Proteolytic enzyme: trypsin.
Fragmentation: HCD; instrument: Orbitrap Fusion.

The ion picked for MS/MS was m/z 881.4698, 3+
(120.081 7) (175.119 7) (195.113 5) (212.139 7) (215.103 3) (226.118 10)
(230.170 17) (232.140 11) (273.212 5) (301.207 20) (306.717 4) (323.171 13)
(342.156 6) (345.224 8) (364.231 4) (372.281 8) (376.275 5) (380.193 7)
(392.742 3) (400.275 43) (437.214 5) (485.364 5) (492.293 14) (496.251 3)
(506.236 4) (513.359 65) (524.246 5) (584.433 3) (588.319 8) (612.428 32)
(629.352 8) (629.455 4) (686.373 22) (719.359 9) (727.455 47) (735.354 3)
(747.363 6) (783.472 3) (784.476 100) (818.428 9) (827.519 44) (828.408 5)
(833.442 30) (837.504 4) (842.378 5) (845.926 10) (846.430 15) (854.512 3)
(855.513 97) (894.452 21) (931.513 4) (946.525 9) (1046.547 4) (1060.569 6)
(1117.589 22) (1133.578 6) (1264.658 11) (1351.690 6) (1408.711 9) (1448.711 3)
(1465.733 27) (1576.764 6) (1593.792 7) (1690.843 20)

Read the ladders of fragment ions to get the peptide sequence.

The neutral mass calculated from the precursor m/z 881.4698 and charge 3+ is 2641.388 Da.

y-ion series, C-terminus onward, starting at 19.018 (water plus a proton):
y1 175.119: +156.101 = R
y2 232.140: +57.021 = G
y3 345.224: +113.084 = L/I
y4 492.293: +147.069 = F
y5 629.352: +137.059 = H
y6 686.373: +57.021 = G
y7 833.442: +147.069 = F
y8 946.525: +113.083 = L/I
y9 1060.569: +114.044 = N
y10 1117.589: +57.020 = G
y11 1264.658: +147.069 = F
y12 1351.690: +87.032 = S
y13 1408.711: +57.021 = G
y14 1465.733: +57.022 = G
y15 1593.792: +128.059 = Q
y16 1690.843: +97.051 = P
Intact peptide (MH+) less the final y ion: 951.55 = an open gap

b series | from N-terminus | start H+ (1.007):
b1 301.207: +300.200 = A with the terminal +229.16
b2 400.275: +99.068 = V
b3 513.359: +113.084 = L/I
b4 612.428: +99.069 = V
b5 727.455: +115.027 = D
b6 784.476: +57.021 = G
b7 855.513: +71.037 = A

Given the precursor mass, the b ion at 855.513 and the y ion at 1690.843 break bonds that are 97.05 apart: P

Assigned peptide [+229.1629]-AVLVDGAPPQGGSFGNIFGHFLGR, theoretical mass 2641.397 Da. Telling L from I takes more than these masses.

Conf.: secure
Fragment matches:
ion	m/z
imm(F)	120.081
y1	175.119
int. PP	195.113
int. VD	215.103
int. PQ	226.118
cleaved tag	230.170
y2	232.140
a1	273.212
b1	301.207
int. PPQ	323.171
int. FGH	342.156
y3	345.224
a2	372.281
int. PPQG	380.193
b2	400.275
int. PPQGG	437.214
a3	485.364
y4	492.293
b3	513.359
int. PPQGGS	524.246
a4	584.433
b4	612.428
y5	629.352
y6	686.373
b5	727.455
b6	784.476
a7	827.519
y7	833.442
b7-H2O	837.504
y16++	845.926
y16++ 13C	846.430
b7	855.513
y17++	894.452
y8	946.525
y9	1060.569
y10	1117.589
y11	1264.658
y12	1351.690
y13	1408.711
y14-NH3	1448.711
y14	1465.733
y15-NH3	1576.764
y15	1593.792
y16	1690.843